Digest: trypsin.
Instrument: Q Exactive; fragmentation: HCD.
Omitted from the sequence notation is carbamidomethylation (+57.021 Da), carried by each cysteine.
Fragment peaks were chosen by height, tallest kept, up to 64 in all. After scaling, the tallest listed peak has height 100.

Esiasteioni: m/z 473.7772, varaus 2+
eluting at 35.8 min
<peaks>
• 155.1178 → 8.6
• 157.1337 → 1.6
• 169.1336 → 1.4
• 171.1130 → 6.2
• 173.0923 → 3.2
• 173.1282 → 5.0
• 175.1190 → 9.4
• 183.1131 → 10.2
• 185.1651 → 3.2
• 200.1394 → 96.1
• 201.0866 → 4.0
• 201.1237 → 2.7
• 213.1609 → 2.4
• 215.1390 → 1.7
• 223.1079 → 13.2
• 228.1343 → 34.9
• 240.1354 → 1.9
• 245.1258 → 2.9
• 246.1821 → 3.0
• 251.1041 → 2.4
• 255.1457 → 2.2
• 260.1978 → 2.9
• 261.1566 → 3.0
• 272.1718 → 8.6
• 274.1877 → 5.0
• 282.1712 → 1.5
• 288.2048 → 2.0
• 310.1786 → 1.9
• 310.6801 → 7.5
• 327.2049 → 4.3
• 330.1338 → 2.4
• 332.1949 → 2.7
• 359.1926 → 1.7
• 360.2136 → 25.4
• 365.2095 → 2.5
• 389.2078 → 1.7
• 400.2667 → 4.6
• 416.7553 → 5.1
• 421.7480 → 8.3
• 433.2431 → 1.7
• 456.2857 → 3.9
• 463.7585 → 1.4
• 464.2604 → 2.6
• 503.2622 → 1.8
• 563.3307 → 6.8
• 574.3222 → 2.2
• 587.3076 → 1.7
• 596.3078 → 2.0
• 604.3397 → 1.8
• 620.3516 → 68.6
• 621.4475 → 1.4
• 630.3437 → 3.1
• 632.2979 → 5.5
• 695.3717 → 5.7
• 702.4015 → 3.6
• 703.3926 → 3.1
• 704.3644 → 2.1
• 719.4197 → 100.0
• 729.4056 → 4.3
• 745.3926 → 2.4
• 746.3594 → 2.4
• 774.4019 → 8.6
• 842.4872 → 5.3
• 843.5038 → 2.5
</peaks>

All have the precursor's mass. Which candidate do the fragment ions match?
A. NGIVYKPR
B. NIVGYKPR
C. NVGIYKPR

B. Count of matched b and y ions: 6 for A, 12 for B and 6 for C.

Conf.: near certain, 99%
Assigned peaks: y1 at 175.12, int. IV-CO at 185.17, a2 at 200.14, int. IV at 213.16, b2 at 228.13, y2-NH3 at 255.15, y2 at 272.17, y4^2 at 282.17, b3-NH3 at 310.18, y5^2 at 310.68, b3 at 327.20, y6^2 at 360.21, y3 at 400.27, y7^2 at 416.76, int. IVGY at 433.24, y4 at 563.33, y5 at 620.35, y6 at 719.42